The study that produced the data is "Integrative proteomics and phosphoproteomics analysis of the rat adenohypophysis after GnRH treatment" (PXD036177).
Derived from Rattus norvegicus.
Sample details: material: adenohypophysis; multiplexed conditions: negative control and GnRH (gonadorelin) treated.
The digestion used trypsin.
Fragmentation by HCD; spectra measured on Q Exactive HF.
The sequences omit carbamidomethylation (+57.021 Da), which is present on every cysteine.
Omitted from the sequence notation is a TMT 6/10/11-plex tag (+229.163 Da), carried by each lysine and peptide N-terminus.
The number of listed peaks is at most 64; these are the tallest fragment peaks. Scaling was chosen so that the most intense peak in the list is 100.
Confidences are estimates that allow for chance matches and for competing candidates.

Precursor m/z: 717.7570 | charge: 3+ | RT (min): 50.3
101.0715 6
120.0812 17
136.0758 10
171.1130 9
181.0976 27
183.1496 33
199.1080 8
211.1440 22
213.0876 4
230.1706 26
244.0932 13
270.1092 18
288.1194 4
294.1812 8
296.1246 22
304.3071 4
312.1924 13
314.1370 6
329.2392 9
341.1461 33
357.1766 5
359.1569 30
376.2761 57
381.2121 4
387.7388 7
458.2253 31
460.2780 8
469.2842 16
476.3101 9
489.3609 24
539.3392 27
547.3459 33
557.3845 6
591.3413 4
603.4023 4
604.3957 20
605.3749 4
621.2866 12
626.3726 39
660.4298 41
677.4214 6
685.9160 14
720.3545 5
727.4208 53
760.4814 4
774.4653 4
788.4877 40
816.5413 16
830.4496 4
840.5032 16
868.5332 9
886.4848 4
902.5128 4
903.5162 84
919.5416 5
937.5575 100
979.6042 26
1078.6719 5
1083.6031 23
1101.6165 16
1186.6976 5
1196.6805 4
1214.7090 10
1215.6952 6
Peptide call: VFAIQDPTLPLTSYK
ID confidence: 0.99
Also possible: none in contention
Precursor mass error: +4.6 ppm
Protein's organism: Rattus norvegicus
Precursor neutral mass: 2150.249 Da
Order not fixed by the main ion series: P7-T8
Peaks accounted for: [(937.5575, "y6"), (903.5162, "b6"), (376.2761, "y1"), (727.4208, "y4"), (660.4298, "b4"), (788.4877, "b5"), (626.3726, "y3"), (547.3459, "b3"), (341.1461, "internal QDP"), (183.1496, "internal LP-CO"), (181.0976, "internal PT-H2O"), (539.3392, "y2"), (230.1706, "cleaved tag"), (1083.6031, "b8-H2O"), (296.1246, "internal DPT-H2O"), (211.1440, "internal LP"), (120.0812, "imm. F"), (1101.6165, "b8"), (840.5032, "y5"), (469.2842, "y6²⁺"), (244.0932, "internal QD"), (312.1924, "internal PTL"), (136.0758, "imm. Y"), (1214.7090, "b9"), (329.2392, "b1"), (171.1130, "internal PT-CO"), (476.3101, "b2"), (460.2780, "y6-H2O²⁺"), (294.1812, "internal PTL-H2O"), (199.1080, "internal PT"), (314.1370, "internal DPT"), (101.0715, "imm. Q"), (919.5416, "y6-H2O"), (357.1766, "internal IQD"), (1196.6805, "b9-H2O"), (886.4848, "b6-NH3"), (213.0876, "internal DP")]